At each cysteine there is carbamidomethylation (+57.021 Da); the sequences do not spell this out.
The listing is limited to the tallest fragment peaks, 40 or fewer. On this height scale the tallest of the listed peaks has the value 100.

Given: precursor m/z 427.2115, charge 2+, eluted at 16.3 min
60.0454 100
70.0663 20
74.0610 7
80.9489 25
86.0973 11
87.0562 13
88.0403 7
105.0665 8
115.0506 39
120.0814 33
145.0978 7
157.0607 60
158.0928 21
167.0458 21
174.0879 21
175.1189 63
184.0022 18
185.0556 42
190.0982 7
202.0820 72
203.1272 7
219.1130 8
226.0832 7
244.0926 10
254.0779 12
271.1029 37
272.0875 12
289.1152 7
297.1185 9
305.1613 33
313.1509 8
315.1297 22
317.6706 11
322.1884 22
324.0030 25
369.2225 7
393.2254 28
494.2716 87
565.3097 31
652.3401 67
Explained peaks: 175.1189 y_1, 322.1884 y_2, 393.2254 y_3, 494.2716 y_4, 565.3097 y_5, 652.3401 y_6, 202.0820 b_2, 289.1152 b_3, 158.0928 y_1-NH3, 305.1613 y_2-NH3, 317.6706 y_6-H2O²⁺, 185.0556 b_2-NH3, 271.1029 b_3-H2O, 272.0875 b_3-NH3, 60.0454 a_1, 174.0879 a_2, 219.1130 internal-AF, 74.0610 Imm-T, 87.0562 Imm-N, 120.0814 Imm-F
Putative peptide: SNSATAFR, very high
Mods: none
Precursor error: -0.6 ppm
Protein: Collagen alpha-3(VI) chain (COL6A3, P12111)
Residues: 1791-1798
Protein's organism: Homo sapiens

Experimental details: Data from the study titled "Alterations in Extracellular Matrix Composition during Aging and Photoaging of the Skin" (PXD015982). Species: Homo sapiens. The study examines how intrinsic aging and photoaging change the proteomic composition of the human dermal extracellular matrix. Skin from six donors in two groups (likely young and aged) was sampled at the hip, the inner arm (sun-protected) and the forearm (sun-exposed). Each sample was split into sequential cellular, soluble ECM and insoluble ECM fractions, which were analysed separately. Recorded for this sample: material: skin, forearm (sun-exposed); extract: cellular fraction (NaCl/CHAPS). The digest was prepared with trypsin. The mass spectrometer used for acquisition was LTQ Orbitrap Velos.